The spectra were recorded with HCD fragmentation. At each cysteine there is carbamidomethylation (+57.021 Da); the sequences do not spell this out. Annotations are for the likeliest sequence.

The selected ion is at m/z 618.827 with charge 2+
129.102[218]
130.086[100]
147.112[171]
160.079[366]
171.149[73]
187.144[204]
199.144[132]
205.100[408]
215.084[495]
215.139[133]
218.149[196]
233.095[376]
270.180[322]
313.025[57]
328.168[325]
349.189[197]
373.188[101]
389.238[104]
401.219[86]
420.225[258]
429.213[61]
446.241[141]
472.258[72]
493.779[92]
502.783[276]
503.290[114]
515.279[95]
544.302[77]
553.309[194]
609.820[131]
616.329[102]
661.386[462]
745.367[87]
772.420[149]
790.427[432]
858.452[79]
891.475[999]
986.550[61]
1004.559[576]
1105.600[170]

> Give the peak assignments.
y1 +K (147.112), y3 +LE (389.238), y6 +GSK (661.386), y7 +E (790.427), y8 +T (891.475), y8^2+ (446.241), y9 +L (1004.559), y9^2+ (502.783), y10 +T (1105.600), y10^2+ (553.309), b2 +MT (233.095), y1-H2O (129.102), y1-NH3 (130.086), y7-H2O (772.420), y9-H2O (986.550), y9-H2O^2+ (493.779), y10-H2O^2+ (544.302), b2-H2O (215.084), b3-H2O (328.168), b4-H2O (429.213), a2 (205.100), precursor-H2O^2+ (609.820), internal-TL-CO (187.144), internal-TL (215.139)

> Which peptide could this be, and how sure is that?
  MTLTEGSKLEK: 99%

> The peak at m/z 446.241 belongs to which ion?
Peak m/z 446.241 -> y8^2+: the last 8 residues (TEGSKLEK), charge 2+.

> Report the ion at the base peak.
At m/z 891.475: y8, corresponding to the last 8 residues (TEGSKLEK), charge 1+.

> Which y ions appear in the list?
y1, y3, y6, y7, y8, y9 and y10.